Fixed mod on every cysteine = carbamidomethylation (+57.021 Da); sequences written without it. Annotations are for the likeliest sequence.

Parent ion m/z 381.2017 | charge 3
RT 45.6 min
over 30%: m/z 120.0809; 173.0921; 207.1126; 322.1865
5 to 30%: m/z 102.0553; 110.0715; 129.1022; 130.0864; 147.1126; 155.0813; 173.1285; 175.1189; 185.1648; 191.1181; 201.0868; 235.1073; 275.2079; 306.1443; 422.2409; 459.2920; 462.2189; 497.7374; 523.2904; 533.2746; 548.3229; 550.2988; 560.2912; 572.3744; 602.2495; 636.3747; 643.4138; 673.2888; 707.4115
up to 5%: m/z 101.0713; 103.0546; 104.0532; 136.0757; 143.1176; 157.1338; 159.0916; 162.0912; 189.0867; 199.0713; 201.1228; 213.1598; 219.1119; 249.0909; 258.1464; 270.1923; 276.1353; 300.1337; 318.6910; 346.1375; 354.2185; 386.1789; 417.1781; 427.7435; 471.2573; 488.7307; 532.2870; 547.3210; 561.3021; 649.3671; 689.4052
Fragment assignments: 102.06 E immonium, 104.05 M immonium, 120.08 F immonium, 129.10 y1-H2O, 130.09 y1-NH3, 147.11 y1, 173.09 a2, 201.09 b2, 275.21 y2, 306.14 int(SFA), 318.69 y5++, 417.18 b4-H2O, 422.24 y3, 427.74 y7++, 459.29 y4-CH4SO, 471.26 y8++, 523.29 y4, 572.37 y5-CH4SO, 636.37 y5, 643.41 y6-CH4SO, 689.41 y6-H2O, 707.41 y6
Match: AESFALTM(+15.99)KK (almost certain, 99%)
PTMs: oxidation on M8; Calculated mass: 1140.5849 Da; Explained intensity: 50%; Bonds covered: 8 of 9; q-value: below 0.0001; Protein match: UDP-glucuronosyltransferase 3A2 (Ugt3a2, Q8JZZ0); Protein positions: 417-426; Observed mass: 1140.583 Da; Order not fixed by the main ion series: A1-E2

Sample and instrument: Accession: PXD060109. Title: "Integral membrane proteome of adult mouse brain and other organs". Species sampled: Mus musculus. The sample: genotype: wild type; material: kidney; extract: integral membrane fraction (carbonate-extracted); time: adult. The peptides result from digestion with trypsin.